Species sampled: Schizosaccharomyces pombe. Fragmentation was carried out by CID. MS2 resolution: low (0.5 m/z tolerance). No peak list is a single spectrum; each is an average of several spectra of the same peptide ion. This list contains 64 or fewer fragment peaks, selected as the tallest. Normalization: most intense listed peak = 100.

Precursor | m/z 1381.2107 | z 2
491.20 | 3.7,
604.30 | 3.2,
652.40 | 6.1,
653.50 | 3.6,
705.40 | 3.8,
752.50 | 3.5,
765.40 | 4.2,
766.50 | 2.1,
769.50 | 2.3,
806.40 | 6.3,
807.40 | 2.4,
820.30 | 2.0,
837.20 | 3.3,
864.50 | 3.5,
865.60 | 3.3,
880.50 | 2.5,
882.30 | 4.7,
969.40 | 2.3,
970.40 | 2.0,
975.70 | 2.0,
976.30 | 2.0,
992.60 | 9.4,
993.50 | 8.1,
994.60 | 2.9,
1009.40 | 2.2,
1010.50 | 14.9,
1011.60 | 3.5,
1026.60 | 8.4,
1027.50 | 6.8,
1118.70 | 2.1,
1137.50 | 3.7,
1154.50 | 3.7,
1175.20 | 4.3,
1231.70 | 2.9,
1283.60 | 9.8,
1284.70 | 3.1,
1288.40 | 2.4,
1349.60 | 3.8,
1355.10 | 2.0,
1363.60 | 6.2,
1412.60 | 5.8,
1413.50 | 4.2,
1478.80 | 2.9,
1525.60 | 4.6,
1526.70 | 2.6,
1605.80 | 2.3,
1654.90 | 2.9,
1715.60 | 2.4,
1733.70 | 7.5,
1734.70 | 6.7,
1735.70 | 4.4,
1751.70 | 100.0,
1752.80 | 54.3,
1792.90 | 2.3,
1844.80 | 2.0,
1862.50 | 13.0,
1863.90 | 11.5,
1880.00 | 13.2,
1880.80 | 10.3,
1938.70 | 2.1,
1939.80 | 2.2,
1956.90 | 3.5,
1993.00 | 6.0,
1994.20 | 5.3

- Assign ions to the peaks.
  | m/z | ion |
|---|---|
| 491.20 | y4 |
| 604.30 | y5 |
| 705.40 | y6 |
| 752.50 | b7-NH3 |
| 769.50 | b7 |
| 806.40 | y7 |
| 807.40 | y7 isotope |
| 864.50 | b8-H2O |
| 882.30 | b8 |
| 969.40 | y8 |
| 992.60 | b9-H2O |
| 1009.40 | y9-NH3 |
| 1010.50 | b9 |
| 1011.60 | b9 isotope |
| 1026.60 | y9 |
| 1027.50 | y9 isotope |
| 1118.70 | y19++ |
| 1137.50 | y10-NH3 |
| 1154.50 | y10 |
| 1175.20 | y20++ |
| 1231.70 | y21++ |
| 1283.60 | y11 |
| 1284.70 | y11 isotope |
| 1349.60 | b12 |
| 1412.60 | y12 |
| 1413.50 | y12 isotope |
| 1478.80 | b13 |
| 1525.60 | y13 |
| 1526.70 | y13 isotope |
| 1654.90 | y14 |
| 1733.70 | y15-H2O |
| 1751.70 | y15 |
| 1752.80 | y15 isotope |
| 1792.90 | b16 |
| 1880.00 | y16 |
| 1880.80 | y16 isotope |
| 1993.00 | y17 |
| 1994.20 | y17 isotope |

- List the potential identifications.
  - VSLLLNEIQPELEEQGYTTLDTQK (99%)

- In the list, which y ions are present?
  y4, y5, y6, y7, y8, y9, y10, y11, y12, y13, y14, y15, y16, y17, y19, y20 and y21.

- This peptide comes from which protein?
  Uncharacterized protein C19F5.03 (SPBC19F5.03, O60162), residues 341 to 364.